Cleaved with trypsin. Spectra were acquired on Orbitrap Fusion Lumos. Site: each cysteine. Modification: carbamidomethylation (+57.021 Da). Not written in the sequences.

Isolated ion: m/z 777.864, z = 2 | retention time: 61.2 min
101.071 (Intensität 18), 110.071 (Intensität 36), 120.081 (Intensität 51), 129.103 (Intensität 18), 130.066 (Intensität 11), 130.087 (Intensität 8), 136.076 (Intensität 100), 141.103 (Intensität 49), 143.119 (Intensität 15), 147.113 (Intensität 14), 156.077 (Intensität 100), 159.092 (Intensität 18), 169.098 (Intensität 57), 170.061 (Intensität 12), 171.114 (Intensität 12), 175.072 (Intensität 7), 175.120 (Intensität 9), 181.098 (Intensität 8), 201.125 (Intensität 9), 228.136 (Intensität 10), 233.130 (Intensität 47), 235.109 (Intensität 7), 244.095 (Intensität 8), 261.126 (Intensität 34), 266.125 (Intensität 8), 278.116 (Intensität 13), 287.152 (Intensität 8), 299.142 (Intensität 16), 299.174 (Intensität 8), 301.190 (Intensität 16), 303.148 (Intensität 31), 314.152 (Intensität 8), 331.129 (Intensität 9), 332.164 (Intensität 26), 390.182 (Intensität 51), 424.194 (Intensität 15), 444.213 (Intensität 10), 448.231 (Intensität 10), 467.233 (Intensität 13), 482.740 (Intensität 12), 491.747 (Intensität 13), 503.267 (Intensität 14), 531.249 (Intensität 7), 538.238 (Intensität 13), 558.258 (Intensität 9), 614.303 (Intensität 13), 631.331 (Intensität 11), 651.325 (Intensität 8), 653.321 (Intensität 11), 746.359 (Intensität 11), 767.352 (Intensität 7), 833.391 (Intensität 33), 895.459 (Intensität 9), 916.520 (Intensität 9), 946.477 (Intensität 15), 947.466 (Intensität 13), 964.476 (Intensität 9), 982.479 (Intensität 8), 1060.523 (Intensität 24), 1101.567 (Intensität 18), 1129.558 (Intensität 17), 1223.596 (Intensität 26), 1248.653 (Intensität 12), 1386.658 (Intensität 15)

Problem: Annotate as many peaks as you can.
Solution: 156.077 [y(1) +H] | 303.148 [y(2) +F] | 390.182 [y(3) +S] | 503.267 [y(4) +I] | 631.331 [y(5) +Q] | 746.359 [y(6) +D] | 833.391 [y(7) +S] | 946.477 [y(8) +L] | 1060.523 [y(9) +N] | 1223.596 [y(10) +Y] | 1386.658 [y(11) +Y] | 169.098 [b(2) +AP] | 332.164 [b(3) +Y] | 614.303 [y(5)-NH3] | 314.152 [b(3)-H2O] | 141.103 [a(2)] | 201.125 [internal LS] | 228.136 [internal NL] | 233.130 [internal PY-CO] | 235.109 [internal SF] | 244.095 [internal DQ] | 261.126 [internal PY] | 278.116 [internal YN] | 331.129 [internal SDQ] | 424.194 [internal PYY] | 444.213 [internal LSDQ] | 538.238 [internal PYYN] | 651.325 [internal PYYNL] | 101.071 [immonium Q] | 110.071 [immonium H] | 120.081 [immonium F] | 136.076 [immonium Y]

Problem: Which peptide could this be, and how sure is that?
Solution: APYYNLSDQISFH (confidence 0.99)

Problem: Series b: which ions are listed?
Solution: b2 and b3.

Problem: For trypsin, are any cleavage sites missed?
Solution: None were missed.

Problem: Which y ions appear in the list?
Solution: y1, y2, y3, y4, y5, y6, y7, y8, y9, y10 and y11.